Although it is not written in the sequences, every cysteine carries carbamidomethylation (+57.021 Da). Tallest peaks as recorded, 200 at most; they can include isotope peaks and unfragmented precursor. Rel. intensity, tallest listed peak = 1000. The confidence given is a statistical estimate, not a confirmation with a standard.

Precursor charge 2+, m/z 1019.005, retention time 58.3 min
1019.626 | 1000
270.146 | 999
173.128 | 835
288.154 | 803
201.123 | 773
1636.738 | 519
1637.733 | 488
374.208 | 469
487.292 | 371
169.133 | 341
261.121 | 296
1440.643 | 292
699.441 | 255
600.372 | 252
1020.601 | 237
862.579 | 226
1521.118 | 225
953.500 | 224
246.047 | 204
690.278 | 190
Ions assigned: 953.50 y8, 1440.64 y13, 201.12 b2, 288.15 b3, 270.15 b3-H2O, 173.13 a2
Best candidate: TVSLPVGADEDDIKATYDK
How sure: fairly confident, 90%
Formula: C88H141N21O34
Explained intensity: 44%
Backbone bonds with an ion: 4 of 18
Source protein: Alpha-crystallin (hspX, P9WMK1)
Residues: 101-119
Precursor neutral mass: 2035.995 Da

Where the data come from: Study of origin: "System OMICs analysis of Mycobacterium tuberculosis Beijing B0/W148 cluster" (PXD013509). This one is from Mycobacterium tuberculosis. Proteogenomic and multi-omics characterisation of Mycobacterium tuberculosis strain RUS_B0, a representative of the Beijing B0/W148 cluster, compared with reference strain H37Rv. Label-free proteomics of cultured cells was combined with genome and RNA-seq data to find expression differences, correct gene start sites and identify new genes; the H37Rv proteome came from a separate dataset. Conditions of this sample: material: cells; medium: Middlebrook 7H9 with OADC; extract: whole-cell lysate, in-gel trypsin digest. Digestion protease: trypsin. The instrument was Q Exactive.